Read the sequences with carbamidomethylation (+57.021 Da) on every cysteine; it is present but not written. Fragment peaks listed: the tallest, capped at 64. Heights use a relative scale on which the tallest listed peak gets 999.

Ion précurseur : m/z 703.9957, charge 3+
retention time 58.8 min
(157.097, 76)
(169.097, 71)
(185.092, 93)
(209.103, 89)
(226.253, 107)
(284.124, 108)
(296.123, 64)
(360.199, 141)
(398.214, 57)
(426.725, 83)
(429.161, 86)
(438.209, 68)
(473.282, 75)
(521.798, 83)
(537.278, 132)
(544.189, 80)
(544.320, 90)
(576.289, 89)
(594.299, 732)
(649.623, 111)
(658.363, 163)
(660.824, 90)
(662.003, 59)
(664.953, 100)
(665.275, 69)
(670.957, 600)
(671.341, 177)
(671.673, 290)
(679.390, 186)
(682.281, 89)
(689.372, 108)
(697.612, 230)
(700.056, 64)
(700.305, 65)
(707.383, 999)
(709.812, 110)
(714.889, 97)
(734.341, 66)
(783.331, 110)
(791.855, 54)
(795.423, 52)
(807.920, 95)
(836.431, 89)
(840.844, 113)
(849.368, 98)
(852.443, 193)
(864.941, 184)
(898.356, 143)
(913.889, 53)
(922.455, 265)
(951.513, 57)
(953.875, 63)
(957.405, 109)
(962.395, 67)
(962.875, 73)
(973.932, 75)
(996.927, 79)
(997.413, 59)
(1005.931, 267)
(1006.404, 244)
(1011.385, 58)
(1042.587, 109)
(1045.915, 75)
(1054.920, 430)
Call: S(ph)VDGGGESADLPGKGETINVK
Estimated confidence: probable
Matched intensity: 17%
Protein: Ras-related protein RABA1a (RABA1A, P28185)
Organism: Arabidopsis thaliana
Residues the ladder does not order: S1-V2, G6-E7, S8-L11, P12-K21
Peak identities:
  169.097 b_2-98
  284.124 b_3-98
  521.798 y_10^2
  671.341 prec-98^3
  671.673 prec-98^3 isotope
  714.889 y_14^2
  807.920 y_16^2
  836.431 y_17^2
  864.941 y_18^2
  922.455 y_19^2
  1042.587 y_10

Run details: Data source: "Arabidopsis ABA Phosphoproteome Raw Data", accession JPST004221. Sampled organism(s): Arabidopsis thaliana. Experimental condition: strain: Col-0; genotype: wild type; material: root; treatment: abscisic acid (ABA); dose: 50 µM; time: 0 min; extract: phosphopeptide enrichment (HAMMOC). The proteins were cleaved with trypsin. The fragmentation method was HCD, and the measurements were made on Q Exactive.